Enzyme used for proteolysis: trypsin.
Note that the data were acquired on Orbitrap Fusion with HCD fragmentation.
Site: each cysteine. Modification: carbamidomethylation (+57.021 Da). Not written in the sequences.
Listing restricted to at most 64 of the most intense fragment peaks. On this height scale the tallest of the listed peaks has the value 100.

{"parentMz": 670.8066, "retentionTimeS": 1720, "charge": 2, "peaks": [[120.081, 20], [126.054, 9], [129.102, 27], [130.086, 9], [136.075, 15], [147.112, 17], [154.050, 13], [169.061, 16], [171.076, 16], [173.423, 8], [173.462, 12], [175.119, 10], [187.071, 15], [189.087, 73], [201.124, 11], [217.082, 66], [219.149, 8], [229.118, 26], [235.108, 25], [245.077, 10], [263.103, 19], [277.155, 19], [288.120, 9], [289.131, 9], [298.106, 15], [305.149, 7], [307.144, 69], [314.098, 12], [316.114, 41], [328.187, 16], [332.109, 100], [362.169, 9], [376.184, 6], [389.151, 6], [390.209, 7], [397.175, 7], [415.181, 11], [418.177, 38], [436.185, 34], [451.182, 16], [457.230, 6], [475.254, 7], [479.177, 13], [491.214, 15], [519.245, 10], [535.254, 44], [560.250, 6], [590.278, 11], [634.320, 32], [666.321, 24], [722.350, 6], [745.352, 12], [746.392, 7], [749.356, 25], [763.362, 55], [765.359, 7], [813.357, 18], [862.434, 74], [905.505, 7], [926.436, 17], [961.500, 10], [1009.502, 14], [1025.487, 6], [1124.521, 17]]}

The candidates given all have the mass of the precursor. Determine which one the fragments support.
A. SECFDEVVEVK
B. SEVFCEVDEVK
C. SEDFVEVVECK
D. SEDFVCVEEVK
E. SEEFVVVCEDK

C = SEDFVEVVECK. Tally of matched b and y ions: 3 for A, 3 for B, 12 for C, 8 for D and 4 for E.

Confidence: 99%
Peak assignments:
120.081: imm(F)
129.102: y1-H2O
130.086: y1-NH3
147.112: y1
189.087: a2
201.124: int. VE-CO
217.082: b2
229.118: int. VE
235.108: int. DF-CO
245.077: int. ED
263.103: int. DF
289.131: y2-H2O
307.144: y2
314.098: b3-H2O
328.187: int. VEV
332.109: b3
362.169: int. DFV
376.184: int. FVE
389.151: int. VEC
418.177: y3-H2O
436.185: y3
451.182: a4
457.230: int. EVVE
475.254: int. FVEV
479.177: b4
491.214: int. EDFV
535.254: y4
634.320: y5
745.352: y6-H2O
763.362: y6
862.434: y7
1009.502: y8
1124.521: y9